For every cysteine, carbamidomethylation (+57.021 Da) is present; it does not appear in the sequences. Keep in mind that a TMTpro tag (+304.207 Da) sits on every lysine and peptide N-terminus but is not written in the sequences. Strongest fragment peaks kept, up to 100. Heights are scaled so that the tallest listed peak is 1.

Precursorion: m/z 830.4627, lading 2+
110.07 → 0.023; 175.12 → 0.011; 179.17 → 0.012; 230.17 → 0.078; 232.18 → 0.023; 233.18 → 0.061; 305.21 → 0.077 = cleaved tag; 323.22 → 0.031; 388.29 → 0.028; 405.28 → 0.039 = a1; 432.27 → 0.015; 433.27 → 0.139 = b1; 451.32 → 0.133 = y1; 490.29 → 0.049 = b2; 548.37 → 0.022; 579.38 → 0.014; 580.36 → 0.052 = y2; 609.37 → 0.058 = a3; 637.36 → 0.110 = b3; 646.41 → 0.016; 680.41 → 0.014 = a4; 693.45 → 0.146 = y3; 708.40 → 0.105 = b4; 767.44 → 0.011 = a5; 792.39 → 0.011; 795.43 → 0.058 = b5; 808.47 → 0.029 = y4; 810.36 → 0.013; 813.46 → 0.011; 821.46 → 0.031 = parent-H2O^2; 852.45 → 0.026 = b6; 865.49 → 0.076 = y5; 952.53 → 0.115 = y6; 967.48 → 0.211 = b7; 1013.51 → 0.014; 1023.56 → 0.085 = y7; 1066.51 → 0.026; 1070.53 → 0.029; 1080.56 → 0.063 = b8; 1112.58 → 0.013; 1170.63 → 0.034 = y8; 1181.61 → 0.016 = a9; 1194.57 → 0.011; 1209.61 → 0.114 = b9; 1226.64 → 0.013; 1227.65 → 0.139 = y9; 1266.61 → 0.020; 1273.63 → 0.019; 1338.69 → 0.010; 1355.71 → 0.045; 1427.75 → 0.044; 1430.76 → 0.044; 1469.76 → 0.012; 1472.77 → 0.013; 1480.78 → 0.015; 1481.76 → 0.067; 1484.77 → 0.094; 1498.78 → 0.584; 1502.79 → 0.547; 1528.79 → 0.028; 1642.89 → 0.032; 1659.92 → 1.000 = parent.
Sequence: QGFASGDLEK
Match confidence: very high, 99%
Alternative assignments: none in contention
Modified residues: only the fixed ones | Monoisotopic mass: 1658.9125 Da | Mass error: -1.0 ppm | Intensity explained: 59% | Backbone bonds with an ion: 9 of 9 | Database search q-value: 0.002 | Protein: Aspartate aminotransferase, cytoplasmic (Got1, P13221) | Location: 227-236 | Neutral mass: 1658.911 Da

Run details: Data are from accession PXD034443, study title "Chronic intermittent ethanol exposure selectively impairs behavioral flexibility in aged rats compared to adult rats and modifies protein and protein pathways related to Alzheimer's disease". Taxonomy: Rattus norvegicus. Sample details: material: hippocampus; time: aged (70 weeks old at start); tmt mix: ethanol gavage and water gavage rats; fraction: 24. The digesting enzyme was trypsin. Instrument for these spectra: Q Exactive HF.